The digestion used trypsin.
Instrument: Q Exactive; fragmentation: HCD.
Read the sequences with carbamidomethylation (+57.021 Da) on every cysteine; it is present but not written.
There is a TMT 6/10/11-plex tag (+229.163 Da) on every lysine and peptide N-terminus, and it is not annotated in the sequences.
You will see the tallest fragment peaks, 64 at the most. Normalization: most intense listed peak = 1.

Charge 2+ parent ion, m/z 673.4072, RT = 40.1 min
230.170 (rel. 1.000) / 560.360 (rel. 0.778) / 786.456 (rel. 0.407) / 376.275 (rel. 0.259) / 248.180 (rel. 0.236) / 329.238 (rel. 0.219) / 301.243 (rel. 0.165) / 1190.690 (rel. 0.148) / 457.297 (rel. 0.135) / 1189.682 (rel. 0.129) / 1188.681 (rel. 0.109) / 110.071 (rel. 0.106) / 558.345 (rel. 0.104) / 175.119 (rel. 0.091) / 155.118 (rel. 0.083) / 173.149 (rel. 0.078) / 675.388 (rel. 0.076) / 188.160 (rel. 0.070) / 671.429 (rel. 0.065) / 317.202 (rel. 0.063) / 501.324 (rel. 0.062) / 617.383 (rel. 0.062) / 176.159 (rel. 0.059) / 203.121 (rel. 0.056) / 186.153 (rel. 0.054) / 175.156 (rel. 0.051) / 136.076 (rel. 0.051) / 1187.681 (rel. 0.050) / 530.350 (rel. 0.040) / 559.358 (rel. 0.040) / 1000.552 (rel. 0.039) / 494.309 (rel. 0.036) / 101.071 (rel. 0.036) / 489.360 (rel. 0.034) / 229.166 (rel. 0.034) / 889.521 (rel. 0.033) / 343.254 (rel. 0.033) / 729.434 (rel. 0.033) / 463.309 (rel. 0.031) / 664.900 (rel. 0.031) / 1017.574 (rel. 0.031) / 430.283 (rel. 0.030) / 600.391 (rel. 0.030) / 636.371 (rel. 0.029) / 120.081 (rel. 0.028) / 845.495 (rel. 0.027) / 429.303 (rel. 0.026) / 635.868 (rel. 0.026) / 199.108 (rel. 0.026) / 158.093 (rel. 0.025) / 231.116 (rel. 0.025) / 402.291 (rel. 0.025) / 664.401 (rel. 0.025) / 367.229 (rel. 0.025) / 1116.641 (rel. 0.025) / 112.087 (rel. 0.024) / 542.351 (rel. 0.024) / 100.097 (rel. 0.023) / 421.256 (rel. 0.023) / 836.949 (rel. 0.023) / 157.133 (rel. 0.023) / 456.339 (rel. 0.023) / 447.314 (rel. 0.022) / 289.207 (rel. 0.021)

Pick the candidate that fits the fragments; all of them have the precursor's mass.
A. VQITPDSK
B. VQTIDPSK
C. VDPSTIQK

Answer: B, VQTIDPSK. Matched b and y ions stand at 8 for A, 11 for B and 3 for C.

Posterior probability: 0.99
What each peak is:
* 101.071 = imm(Q)
* 230.170 = intact tag
* 301.243 = a1
* 329.238 = b1
* 376.275 = y1
* 429.303 = a2
* 457.297 = b2
* 463.309 = y2
* 530.350 = a3
* 542.351 = y3-18
* 558.345 = b3
* 560.360 = y3
* 664.401 = prec-18^2
* 664.900 = prec-17^2
* 671.429 = b4
* 675.388 = y4
* 786.456 = b5
* 889.521 = y6
* 1000.552 = y7-17
* 1017.574 = y7